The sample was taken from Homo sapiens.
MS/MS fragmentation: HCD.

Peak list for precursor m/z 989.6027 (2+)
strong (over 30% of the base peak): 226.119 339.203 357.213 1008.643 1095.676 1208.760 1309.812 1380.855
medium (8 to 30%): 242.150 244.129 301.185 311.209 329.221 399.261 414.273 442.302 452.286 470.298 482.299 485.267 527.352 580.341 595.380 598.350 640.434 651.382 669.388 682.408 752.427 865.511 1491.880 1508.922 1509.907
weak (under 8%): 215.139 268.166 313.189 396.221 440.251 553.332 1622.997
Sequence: AATLIQATLSPTAVLILGPK
Confidence: 0.99
Mods: none
Calculated mass: 1977.1874 Da
Precursor error: +1.7 ppm
Share of listed intensity explained: 91%
Bond coverage: 12 of 19
Protein: BPI fold-containing family B member 1 (BPIFB1, Q8TDL5)
Organism: Homo sapiens
Peak annotations: 215.14 (int TL) | 226.12 (b3-H2O) | 242.15 (int IQ) | 244.13 (b3) | 268.17 (int LGP) | 301.19 (y3) | 313.19 (int IQA) | 329.22 (a4) | 339.20 (b4-H2O) | 357.21 (b4) | 399.26 (int ATLI) | 414.27 (y4) | 442.30 (a5) | 452.29 (b5-H2O) | 470.30 (b5) | 482.30 (int PTAVL) | 527.35 (y5) | 580.34 (b6-H2O) | 595.38 (int PTAVLI) | 598.35 (b6) | 640.43 (y6) | 651.38 (b7-H2O) | 669.39 (b7) | 682.41 (y14-NH3²⁺) | 752.43 (b8-H2O) | 865.51 (b9-H2O) | 1008.64 (y10) | 1095.68 (y11) | 1208.76 (y12) | 1309.81 (y13) | 1380.86 (y14) | 1491.88 (y15-NH3) | 1508.92 (y15)